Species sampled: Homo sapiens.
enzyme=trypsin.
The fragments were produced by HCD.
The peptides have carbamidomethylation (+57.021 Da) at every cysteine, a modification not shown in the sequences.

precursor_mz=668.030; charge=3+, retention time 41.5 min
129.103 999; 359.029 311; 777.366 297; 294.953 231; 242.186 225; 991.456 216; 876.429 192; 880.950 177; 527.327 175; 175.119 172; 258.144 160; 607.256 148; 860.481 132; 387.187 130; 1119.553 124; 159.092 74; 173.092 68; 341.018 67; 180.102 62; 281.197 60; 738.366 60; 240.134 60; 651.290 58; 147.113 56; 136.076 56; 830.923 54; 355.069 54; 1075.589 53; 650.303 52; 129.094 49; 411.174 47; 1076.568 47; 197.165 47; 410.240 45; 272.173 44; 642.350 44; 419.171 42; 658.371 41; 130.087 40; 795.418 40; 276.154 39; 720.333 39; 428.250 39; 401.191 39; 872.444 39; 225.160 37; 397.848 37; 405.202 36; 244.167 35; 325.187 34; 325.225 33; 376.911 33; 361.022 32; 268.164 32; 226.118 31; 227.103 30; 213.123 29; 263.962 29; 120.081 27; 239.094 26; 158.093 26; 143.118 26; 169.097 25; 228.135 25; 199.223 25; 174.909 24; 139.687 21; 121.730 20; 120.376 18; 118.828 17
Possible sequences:
1. LKTAIGAVEKDVGLSDEEK, probability 0.99
Modified residues: none; Chemical formula: C86H148N22O32; Calculated mass: 2001.0630 Da; Bonds covered: 11 of 18; Protein: Transmembrane and coiled-coil domain-containing protein 3 (TMCO3, Q6UWJ1); Position in protein: 71-89; Organism: Homo sapiens; Observed mass: 2001.068 Da; Order not fixed by the main ion series: L1-K2, T3-I5, G6-E9, S15-D16
Annotated peaks:
m/z 129.103: y1-H2O
m/z 777.366: y7
m/z 242.186: b2
m/z 991.456: y9
m/z 876.429: y8
m/z 880.950: y17++
m/z 258.144: y2-H2O
m/z 607.256: y5
m/z 387.187: y3-H2O
m/z 1119.553: y10
m/z 738.366: y14++
m/z 147.113: y1
m/z 130.087: y1-NH3
m/z 276.154: y2
m/z 720.333: y6
m/z 428.250: int(AVEK)
m/z 872.444: y17-NH3++
m/z 225.160: b2-NH3
m/z 405.202: y3
m/z 325.225: b3-H2O
m/z 228.135: int(GAV)